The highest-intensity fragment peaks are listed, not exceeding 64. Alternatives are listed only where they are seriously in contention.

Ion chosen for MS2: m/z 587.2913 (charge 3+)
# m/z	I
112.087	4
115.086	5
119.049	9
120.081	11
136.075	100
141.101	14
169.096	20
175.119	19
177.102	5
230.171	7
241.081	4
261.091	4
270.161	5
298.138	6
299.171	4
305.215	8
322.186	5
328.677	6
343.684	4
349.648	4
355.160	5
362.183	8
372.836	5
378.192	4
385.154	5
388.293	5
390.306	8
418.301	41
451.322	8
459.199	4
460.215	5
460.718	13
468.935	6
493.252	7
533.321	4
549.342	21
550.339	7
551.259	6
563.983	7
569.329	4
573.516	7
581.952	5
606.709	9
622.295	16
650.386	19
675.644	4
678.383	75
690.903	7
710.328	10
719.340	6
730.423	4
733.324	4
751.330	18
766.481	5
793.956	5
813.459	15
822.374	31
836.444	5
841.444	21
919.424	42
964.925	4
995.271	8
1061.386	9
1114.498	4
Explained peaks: immonium Y (136.075) | b3 (678.383) | y8 (919.424) | b1 (418.301) | y7 (822.374) | b2 (549.342) | b4 (841.444) | internal PA (169.096) | y1 (175.119) | a3 (650.386) | y6 (751.330) | y5 (622.295) | internal PA-CO (141.101) | immonium F (120.081) | y3-NH3 (362.183) | a1 (390.306) | tag ion (305.215) | y4 (493.252) | internal PAE (298.138) | y8^2+ (460.215) | y2 (322.186) | y6-H2O (733.324) | immonium R-NH3 (112.087) | internal ME (261.091)
Best match: (tmtpro)-LMEYPAEENGFR
Certainty: 0.99
Could also be: none found
Mods: a TMTpro tag on the N-terminus
Monoisotopic mass: 1758.8572 Da
Error: -2.9 ppm
Share of listed intensity explained: 68%
Species: Homo sapiens
Precursor neutral mass: 1758.852 Da
Order not fixed by the main ion series: N9-G10

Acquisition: The sample derives from Homo sapiens. Digested with trypsin. Instrument and fragmentation method: Orbitrap Astral, HCD.